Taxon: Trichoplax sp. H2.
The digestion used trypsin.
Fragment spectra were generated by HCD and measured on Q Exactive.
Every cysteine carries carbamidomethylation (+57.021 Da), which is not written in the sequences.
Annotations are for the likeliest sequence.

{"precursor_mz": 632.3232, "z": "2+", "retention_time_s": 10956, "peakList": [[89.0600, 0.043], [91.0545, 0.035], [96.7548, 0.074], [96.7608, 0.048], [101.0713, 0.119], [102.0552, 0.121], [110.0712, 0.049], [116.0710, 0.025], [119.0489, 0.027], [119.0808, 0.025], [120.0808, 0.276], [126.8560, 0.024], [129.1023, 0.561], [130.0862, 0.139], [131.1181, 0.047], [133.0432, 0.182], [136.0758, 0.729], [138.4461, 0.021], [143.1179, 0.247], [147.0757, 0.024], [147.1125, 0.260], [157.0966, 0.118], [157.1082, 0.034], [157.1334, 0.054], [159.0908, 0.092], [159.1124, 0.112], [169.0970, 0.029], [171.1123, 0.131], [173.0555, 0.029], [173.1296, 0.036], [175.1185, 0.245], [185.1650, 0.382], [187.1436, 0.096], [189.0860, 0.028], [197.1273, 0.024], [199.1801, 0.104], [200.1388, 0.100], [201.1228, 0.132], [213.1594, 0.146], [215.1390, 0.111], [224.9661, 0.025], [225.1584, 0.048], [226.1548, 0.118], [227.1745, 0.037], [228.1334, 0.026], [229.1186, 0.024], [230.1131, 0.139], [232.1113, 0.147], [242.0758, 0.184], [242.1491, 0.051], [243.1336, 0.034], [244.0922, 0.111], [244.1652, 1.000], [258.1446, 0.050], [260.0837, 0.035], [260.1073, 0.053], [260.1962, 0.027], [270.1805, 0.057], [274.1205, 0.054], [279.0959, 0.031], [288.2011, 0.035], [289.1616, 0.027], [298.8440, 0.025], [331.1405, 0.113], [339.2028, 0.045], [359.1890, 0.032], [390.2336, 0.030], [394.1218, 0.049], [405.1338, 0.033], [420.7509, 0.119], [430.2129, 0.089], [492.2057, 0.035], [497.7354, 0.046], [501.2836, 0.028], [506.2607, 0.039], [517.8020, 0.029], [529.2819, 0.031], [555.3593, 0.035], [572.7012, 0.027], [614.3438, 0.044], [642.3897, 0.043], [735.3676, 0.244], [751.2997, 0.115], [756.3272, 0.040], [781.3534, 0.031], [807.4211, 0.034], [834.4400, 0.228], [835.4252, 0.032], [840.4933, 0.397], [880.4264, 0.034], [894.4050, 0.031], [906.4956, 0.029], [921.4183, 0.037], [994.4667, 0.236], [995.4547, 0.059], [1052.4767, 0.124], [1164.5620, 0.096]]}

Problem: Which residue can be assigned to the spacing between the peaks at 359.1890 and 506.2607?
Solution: Between the peaks lies a gap of 147.0717, matching phenylalanine (F), for which the residue mass is 147.0684.

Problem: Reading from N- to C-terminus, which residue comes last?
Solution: Lysine, written K.

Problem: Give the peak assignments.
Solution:
m/z 147.1125: y1
m/z 244.1652: y2
m/z 359.1890: y3
m/z 506.2607: y4
m/z 735.3676: y6
m/z 834.4400: y7
m/z 994.4667: y8
m/z 497.7354: y8^2+
m/z 1164.5620: y10
m/z 157.0966: b2
m/z 270.1805: b3
m/z 430.2129: b4
m/z 529.2819: b5
m/z 130.0862: y1-NH3
m/z 226.1548: y2-H2O
m/z 129.1023: a2
m/z 501.2836: a5
m/z 331.1405: GIC internal
m/z 492.2057: TQFD internal
m/z 101.0713: imm Q
m/z 120.0808: imm F
m/z 133.0432: imm C(cam)

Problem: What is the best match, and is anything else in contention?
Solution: VGICVTQFDPK (0.99)

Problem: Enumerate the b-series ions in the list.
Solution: b2, b3, b4 and b5.

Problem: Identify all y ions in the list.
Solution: y1, y2, y3, y4, y6, y7, y8 and y10.